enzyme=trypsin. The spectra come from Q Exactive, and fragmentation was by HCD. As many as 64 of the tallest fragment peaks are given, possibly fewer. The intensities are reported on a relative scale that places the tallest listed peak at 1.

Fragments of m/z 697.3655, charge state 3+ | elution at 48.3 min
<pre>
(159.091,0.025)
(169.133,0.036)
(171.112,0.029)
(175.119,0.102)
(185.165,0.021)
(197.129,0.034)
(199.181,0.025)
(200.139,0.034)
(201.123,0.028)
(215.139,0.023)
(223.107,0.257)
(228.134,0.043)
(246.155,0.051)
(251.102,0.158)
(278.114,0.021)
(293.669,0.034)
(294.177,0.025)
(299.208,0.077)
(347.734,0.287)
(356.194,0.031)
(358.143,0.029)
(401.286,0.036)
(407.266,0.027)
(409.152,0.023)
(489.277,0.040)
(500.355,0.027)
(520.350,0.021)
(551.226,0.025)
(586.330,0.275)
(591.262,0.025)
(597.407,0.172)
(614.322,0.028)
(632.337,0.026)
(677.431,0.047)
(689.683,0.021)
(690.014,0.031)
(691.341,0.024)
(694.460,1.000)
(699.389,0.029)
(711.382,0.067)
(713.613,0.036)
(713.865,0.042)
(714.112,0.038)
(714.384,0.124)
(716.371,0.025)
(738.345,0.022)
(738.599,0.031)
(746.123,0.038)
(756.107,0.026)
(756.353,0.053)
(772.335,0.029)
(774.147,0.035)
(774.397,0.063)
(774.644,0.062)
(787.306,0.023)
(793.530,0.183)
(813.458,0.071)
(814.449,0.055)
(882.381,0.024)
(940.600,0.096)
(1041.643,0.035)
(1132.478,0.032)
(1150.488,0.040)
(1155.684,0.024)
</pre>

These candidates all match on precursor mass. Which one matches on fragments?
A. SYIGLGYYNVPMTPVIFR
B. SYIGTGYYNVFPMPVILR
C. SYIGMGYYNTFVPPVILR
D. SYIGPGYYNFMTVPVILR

C = SYIGMGYYNTFVPPVILR.

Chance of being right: 0.99
Ions assigned: 169.13 = int. VP-CO; 171.11 = int. IG; 175.12 = y1; 197.13 = int. VP; 223.11 = a2; 251.10 = b2; 278.11 = int. YN; 299.21 = y5²⁺; 347.73 = y6²⁺; 401.29 = y3; 407.27 = int. PPVI; 409.15 = int. GMGY; 500.36 = y4; 520.35 = int. PPVIL; 591.26 = b6-H2O; 597.41 = y5; 677.43 = y6-NH3; 694.46 = y6; 772.34 = b7; 793.53 = y7; 940.60 = y8; 1041.64 = y9; 1132.48 = b10-H2O; 1150.49 = b10; 1155.68 = y10